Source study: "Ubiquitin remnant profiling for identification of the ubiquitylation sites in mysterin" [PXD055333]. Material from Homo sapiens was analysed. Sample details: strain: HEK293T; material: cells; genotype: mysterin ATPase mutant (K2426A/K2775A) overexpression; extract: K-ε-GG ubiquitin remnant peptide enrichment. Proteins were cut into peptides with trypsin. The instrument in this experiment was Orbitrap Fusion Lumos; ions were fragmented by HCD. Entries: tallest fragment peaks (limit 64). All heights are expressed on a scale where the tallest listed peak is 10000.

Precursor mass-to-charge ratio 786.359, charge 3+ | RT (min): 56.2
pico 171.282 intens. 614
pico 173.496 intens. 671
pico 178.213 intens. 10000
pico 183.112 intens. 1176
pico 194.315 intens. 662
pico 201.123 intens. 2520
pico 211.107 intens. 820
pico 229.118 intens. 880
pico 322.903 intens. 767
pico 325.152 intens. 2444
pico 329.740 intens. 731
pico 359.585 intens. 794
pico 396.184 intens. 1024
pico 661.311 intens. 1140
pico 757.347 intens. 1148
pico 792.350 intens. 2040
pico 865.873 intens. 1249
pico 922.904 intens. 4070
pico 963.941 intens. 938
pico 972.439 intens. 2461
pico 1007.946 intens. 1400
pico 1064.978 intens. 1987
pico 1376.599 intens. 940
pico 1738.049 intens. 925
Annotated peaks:
mz,ion
922.90,y14++
201.12,a2
972.44,y15++
325.15,b3-H2O
792.35,y6
1064.98,y17++
1007.95,y16++
757.35,y11++
661.31,y5
396.18,b4-H2O
229.12,b2
211.11,b2-H2O
Leading candidate: EVNAVDSEHEK(+114.04)NVMNDAWR (fairly high)
Modifications: a diglycine remnant of ubiquitin on K11; Theoretical neutral mass: 2356.0502 Da; Matched intensity: 53%; Bonds covered: 7 of 18; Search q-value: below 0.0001; Source protein: Insulin-degrading enzyme (IDE, P14735); Protein positions: 182-200; Protein's organism: Homo sapiens